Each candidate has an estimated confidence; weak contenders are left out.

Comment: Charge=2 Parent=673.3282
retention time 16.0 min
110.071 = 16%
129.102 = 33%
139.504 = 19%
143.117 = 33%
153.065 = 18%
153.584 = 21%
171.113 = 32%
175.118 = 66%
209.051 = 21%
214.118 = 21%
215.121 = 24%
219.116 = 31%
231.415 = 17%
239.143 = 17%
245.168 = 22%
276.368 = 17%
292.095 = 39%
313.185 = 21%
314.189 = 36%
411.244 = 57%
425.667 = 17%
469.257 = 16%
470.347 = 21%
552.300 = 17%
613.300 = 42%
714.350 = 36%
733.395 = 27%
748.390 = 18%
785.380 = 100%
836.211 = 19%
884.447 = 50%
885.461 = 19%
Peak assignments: 110.071 (immonium H) | 143.117 (a2) | 171.113 (b2) | 175.118 (y1) | 292.095 (int GSM[+15.9949]) | 411.244 (y3) | 613.300 (y5) | 714.350 (y6) | 785.380 (y7) | 884.447 (y8)
Suggested sequence: VAGSM[+15.9949]VATSDVHR
Estimated probability: 99%
Alternative assignments: none close
Modifications: oxidation on M5 | Mass error: -2.8 ppm | Matched intensity: 50% | Protein match: Putative 2,3-bisphosphoglycerate-independent phosphoglycerate mutase (apgM, A0A0K2GIS0) | Residues: 248-260 | Species: Nitrospira moscoviensis | Order not shown by the fragments: V1-A2, G3-M5, S9-D10, V11-H12

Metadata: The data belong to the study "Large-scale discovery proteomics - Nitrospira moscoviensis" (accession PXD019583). The sample material stems from Nitrospira moscoviensis. Recorded for this sample: run type: fraction series; strain: M-1; genome: NZ_CP011801.1; material: cells; medium: NOB mineral salts medium with nitrite; setting: membrane bioreactor, steady state; extract: soluble protein fraction, high pH reversed-phase fractionated; fraction: high pH fraction 3. Protease for the digest: trypsin. Mass spectrometer: Q Exactive.